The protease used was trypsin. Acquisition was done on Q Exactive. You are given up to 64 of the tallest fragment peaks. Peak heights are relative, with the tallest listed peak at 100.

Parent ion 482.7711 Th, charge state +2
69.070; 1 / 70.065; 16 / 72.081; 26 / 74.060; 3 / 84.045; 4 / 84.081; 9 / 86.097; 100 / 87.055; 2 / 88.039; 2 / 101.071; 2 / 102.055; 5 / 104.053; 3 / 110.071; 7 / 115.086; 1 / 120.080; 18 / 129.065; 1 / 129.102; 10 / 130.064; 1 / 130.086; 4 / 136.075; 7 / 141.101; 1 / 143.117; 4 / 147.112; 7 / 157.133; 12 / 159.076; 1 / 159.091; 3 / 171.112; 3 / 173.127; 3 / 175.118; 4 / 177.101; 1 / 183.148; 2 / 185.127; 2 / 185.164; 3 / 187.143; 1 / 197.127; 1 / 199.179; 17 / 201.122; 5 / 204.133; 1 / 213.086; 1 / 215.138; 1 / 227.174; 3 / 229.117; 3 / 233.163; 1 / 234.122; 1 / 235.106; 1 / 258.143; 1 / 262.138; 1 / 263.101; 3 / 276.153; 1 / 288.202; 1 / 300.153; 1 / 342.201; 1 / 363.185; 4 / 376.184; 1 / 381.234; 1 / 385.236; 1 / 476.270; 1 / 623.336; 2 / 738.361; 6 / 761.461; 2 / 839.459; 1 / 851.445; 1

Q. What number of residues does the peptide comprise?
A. Peptide length = 8 residues.

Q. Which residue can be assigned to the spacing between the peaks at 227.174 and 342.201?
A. A residue mass of 115.027, that of aspartate (D), matches the observed gap of 115.027.

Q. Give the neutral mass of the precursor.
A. 963.528 Da, where the mass equals 2 times (m/z − 1.00728).

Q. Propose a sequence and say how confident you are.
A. LIDFLSEK - 0.99

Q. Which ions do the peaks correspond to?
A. y1 at 147.112 | y2 at 276.153 | y3 at 363.185 | y4 at 476.270 | y5 at 623.336 | y6 at 738.361 | y7 at 851.445 | b2 at 227.174 | b3 at 342.201 | y1-H2O at 129.102 | y1-NH3 at 130.086 | y2-H2O at 258.143 | a2 at 199.179 | internal LS-CO at 173.127 | internal LS at 201.122 | internal ID at 229.117 | internal DF-CO at 235.106 | internal DF at 263.101 | internal IDF at 376.184 | immonium E-H2O at 84.045 | immonium K-NH3 at 84.081 | immonium L/I at 86.097 | immonium D at 88.039 | immonium E at 102.055 | immonium F at 120.080

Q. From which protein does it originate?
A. Rho guanine nucleotide exchange factor (GEF) 1 (arhgef1, A0A671WCT3), residues 970 to 977.